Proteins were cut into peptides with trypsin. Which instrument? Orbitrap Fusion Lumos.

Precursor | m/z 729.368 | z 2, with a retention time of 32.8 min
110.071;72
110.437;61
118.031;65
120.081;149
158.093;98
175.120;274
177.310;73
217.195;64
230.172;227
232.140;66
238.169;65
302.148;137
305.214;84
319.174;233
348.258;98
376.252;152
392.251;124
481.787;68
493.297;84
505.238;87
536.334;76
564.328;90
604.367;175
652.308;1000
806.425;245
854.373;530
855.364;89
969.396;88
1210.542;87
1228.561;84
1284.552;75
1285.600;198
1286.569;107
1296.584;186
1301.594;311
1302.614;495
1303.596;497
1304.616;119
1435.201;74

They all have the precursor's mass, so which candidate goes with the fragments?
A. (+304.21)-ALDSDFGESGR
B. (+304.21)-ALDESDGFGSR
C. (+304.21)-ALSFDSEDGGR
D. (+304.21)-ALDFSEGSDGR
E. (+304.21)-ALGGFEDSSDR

Option A: (+304.21)-ALDSDFGESGR.

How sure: 99%
Interpreted peaks: 175.120 y1, 232.140 y2, 319.174 y3, 505.238 y5, 652.308 y6, 854.373 y8, 969.396 y9, 376.252 b1, 604.367 b3, 806.425 b5, 158.093 y1-NH3, 302.148 y3-NH3, 348.258 a1, 120.081 F immonium, 305.214 tag ion